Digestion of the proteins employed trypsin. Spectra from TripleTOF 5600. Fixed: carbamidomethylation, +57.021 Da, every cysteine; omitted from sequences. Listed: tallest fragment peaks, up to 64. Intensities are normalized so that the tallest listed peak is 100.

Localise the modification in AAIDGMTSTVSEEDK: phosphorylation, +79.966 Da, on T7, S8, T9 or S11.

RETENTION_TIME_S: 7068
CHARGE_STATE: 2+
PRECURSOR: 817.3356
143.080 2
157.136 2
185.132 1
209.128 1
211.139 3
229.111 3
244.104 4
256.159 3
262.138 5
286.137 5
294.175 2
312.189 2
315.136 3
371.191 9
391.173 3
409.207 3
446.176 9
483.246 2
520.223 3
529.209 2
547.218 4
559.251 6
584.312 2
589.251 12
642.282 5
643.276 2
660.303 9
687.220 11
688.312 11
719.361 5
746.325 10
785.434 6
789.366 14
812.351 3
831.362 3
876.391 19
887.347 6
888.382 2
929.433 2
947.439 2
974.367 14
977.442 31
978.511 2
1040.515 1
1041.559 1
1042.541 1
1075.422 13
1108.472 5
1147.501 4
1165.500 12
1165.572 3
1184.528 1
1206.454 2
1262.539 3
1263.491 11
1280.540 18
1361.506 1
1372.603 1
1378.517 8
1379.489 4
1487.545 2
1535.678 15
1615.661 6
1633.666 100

The modification sits at S11, so the peptide is AAIDGMTSTVS[+79.9663]EEDK. S11 fits y5 at 687.220 and b10 at 947.439; the alternative, T9, fails to. Judged by y5 at 687.220, y7 at 887.347 and b10 at 947.439, the fit is to S11 and not to S8. Ion evidence (b7 at 660.303, y5 at 687.220 and y8 at 974.367) fits S11, not T7.

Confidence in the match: 99%
Assignments:
262.14	y2
520.22	y4
687.22	y5
887.35	y7
974.37	y8
1075.42	y9
1206.45	y10
1263.49	y11
1378.52	y12
143.08	b2
371.19	b4
559.25	b6
660.30	b7
947.44	b10
1487.55	b14
589.25	y5-98
688.31	y6-98
789.37	y7-98
876.39	y8-98
977.44	y9-98
529.21	y9-18^2
1108.47	y10-98
1165.50	y11-98
1280.54	y12-98
1361.51	y12-17
642.28	b7-18
929.43	b10-18
1633.67	parent
286.14	int(IDG)